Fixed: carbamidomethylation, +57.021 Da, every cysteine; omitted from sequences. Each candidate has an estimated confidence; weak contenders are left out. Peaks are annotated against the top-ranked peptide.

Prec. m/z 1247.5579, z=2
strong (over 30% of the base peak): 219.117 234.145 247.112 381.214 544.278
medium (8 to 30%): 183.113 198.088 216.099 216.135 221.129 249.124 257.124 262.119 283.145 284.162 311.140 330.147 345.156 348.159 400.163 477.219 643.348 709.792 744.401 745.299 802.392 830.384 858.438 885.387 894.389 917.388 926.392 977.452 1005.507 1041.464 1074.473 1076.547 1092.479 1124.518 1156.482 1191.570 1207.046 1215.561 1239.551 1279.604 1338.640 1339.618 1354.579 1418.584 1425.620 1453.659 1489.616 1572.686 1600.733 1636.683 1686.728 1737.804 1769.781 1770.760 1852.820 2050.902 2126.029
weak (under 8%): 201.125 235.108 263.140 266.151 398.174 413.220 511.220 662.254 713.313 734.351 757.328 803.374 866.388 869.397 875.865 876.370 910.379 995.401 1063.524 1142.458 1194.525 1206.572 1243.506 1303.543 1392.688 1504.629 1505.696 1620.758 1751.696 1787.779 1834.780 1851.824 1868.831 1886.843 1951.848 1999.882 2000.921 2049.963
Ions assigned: [(234.145, "y2"), (381.214, "y3"), (544.278, "y4"), (643.348, "y5"), (744.401, "y6"), (858.438, "y7"), (1005.507, "y8"), (1076.547, "y9"), (1191.570, "y10"), (1338.640, "y11"), (1453.659, "y12"), (1600.733, "y13"), (1737.804, "y14"), (869.397, "y14(2+)"), (1852.820, "y15"), (1999.882, "y16"), (1124.518, "y18(2+)"), (247.112, "b2"), (348.159, "b3"), (757.328, "b6"), (894.389, "b7"), (1041.464, "b8"), (1156.482, "b9"), (1303.543, "b10"), (1418.584, "b11"), (709.792, "b11(2+)"), (1489.616, "b12"), (1636.683, "b13"), (875.865, "b14(2+)"), (926.392, "b15(2+)"), (216.135, "y2-H2O"), (183.113, "b2-CH4SO"), (284.162, "b3-CH4SO"), (330.147, "b3-H2O"), (477.219, "b4-H2O"), (830.384, "b7-CH4SO"), (876.370, "b7-H2O"), (977.452, "b8-CH4SO"), (1092.479, "b9-CH4SO"), (1239.551, "b10-CH4SO"), (1354.579, "b11-CH4SO"), (1425.620, "b12-CH4SO"), (1572.686, "b13-CH4SO"), (1686.728, "b14-CH4SO"), (1787.779, "b15-CH4SO"), (917.388, "b15-H2O(2+)"), (1886.843, "b16-CH4SO"), (219.117, "a2"), (866.388, "a7"), (1215.561, "precursor-CH4SO(2+)"), (198.088, "NT-H2O internal"), (201.125, "VT internal"), (216.099, "NT internal"), (221.129, "TF-CO internal"), (235.108, "FS internal"), (249.124, "TF internal"), (262.119, "FN internal"), (263.140, "VY internal"), (283.145, "YF-CO internal"), (311.140, "YF internal"), (398.174, "YFS internal"), (400.163, "FDH internal"), (511.220, "TFFD internal")]
Likeliest peptide: M(+15.99)VTFFDHFDFDAFNTVYFSK - high, 99%
Molecular formula: C120H156N24O33S | Theoretical neutral mass: 2493.0987 Da | Share of listed intensity explained: 78% | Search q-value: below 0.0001 | Observed mass: 2493.101 Da | Order taken from the database: M1-V2, S19-K20

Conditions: The sample is from Bombyx mori. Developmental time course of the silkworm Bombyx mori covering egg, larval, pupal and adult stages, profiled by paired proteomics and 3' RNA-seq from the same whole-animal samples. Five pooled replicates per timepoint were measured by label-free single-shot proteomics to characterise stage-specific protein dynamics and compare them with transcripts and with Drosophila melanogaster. The sample: material: whole animal; time: pupa, day 3 post-pupation; stage: pupa. Digestion protease: trypsin. Spectra were recorded on Orbitrap Exploris 480 using HCD fragmentation.